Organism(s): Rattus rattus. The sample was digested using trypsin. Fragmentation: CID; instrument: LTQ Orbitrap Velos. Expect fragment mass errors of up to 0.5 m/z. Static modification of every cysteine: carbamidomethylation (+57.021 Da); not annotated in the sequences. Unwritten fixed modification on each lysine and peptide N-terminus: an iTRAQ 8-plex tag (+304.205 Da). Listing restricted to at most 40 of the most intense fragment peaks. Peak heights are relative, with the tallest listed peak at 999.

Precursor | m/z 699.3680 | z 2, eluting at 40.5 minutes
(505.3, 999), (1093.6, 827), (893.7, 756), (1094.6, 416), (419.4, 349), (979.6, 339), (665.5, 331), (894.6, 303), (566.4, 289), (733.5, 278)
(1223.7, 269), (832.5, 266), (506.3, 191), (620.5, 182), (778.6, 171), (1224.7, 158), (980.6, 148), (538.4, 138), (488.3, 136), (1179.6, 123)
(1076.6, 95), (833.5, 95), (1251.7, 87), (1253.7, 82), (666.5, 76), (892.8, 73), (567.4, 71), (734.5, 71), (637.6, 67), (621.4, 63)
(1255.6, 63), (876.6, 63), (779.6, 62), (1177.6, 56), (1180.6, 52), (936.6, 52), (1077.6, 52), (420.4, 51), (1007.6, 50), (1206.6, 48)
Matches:
* NFVLDNTDR, 99%
Mods: only the fixed ones
Calculated monoisotopic mass: 1396.7253 Da
Mass error: -2.8 ppm
Intensity explained: 75%
Bond coverage: 7 of 8
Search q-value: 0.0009
Protein match: Cap-specific mRNA (nucleoside-2'-O-)-methyltransferase 1 (Cmtr1, Q5U2Z5)
Ion assignments:
(505.3, 999) "y4", (1093.6, 827) "unassigned", (893.7, 756) "b5", (1094.6, 416) "unassigned", (419.4, 349) "b1", (979.6, 339) "y8", (665.5, 331) "b3", (894.6, 303) "b5 isotope", (566.4, 289) "b2", (733.5, 278) "y6"
(1223.7, 269) "b8", (832.5, 266) "y7", (506.3, 191) "y4 isotope", (620.5, 182) "y5", (778.6, 171) "b4", (1224.7, 158) "b8 isotope", (980.6, 148) "y8 isotope", (538.4, 138) "a2", (488.3, 136) "y4-NH3", (1179.6, 123) "unassigned"
(1076.6, 95) "unassigned", (833.5, 95) "y7 isotope", (1251.7, 87) "unassigned", (1253.7, 82) "unassigned", (666.5, 76) "b3 isotope", (892.8, 73) "unassigned", (567.4, 71) "b2 isotope", (734.5, 71) "y6 isotope", (637.6, 67) "a3", (621.4, 63) "y5 isotope"
(1255.6, 63) "unassigned", (876.6, 63) "b5-NH3", (779.6, 62) "b4 isotope", (1177.6, 56) "unassigned", (1180.6, 52) "unassigned", (936.6, 52) "unassigned", (1077.6, 52) "unassigned", (420.4, 51) "b1 isotope", (1007.6, 50) "b6", (1206.6, 48) "b8-NH3"